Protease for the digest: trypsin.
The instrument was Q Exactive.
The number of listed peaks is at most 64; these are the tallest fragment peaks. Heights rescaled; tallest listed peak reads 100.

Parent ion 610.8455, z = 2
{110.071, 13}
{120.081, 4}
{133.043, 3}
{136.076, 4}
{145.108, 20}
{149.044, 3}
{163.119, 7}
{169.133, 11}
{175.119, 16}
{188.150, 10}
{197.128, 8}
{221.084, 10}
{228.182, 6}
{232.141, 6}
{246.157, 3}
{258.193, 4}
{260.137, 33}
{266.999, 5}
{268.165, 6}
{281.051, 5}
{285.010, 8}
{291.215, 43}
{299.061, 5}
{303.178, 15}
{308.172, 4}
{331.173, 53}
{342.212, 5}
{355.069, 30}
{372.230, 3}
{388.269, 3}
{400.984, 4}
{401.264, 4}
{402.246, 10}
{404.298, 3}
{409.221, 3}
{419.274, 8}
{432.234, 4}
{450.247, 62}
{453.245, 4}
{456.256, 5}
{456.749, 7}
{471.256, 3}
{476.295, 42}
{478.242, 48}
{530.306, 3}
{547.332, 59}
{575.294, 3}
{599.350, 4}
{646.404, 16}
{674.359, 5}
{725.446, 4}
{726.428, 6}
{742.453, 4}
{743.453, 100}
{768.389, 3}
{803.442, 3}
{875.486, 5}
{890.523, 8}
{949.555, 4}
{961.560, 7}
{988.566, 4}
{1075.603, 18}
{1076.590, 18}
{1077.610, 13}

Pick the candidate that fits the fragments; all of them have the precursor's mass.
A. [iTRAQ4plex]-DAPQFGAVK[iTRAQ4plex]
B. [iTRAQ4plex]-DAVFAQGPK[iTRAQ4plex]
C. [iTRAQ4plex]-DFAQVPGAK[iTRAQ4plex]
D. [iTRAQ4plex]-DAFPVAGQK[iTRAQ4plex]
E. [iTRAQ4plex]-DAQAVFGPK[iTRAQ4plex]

D, peptide [iTRAQ4plex]-DAFPVAGQK[iTRAQ4plex]. Matched b and y fragment ions: 5 for A, 6 for B, 7 for C, 14 for D and 6 for E.

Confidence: 0.99
Ion assignments: {"743.453": "y6", "450.247": "a3", "547.332": "y4", "331.173": "b2", "478.242": "b3", "291.215": "y1", "476.295": "y3", "260.137": "b1", "145.108": "tag ion", "646.404": "y5", "303.178": "a2", "169.133": "internal-PV-CO", "402.246": "y2-NH3", "890.523": "y7", "419.274": "y2", "197.128": "internal-PV", "961.560": "y8", "232.141": "a1", "726.428": "y6-NH3", "268.165": "internal-PVA", "674.359": "b5", "401.264": "y2-H2O", "120.081": "immonium F", "453.245": "internal-PVAGQ", "575.294": "b4", "530.306": "y4-NH3", "372.230": "y6(2+)"}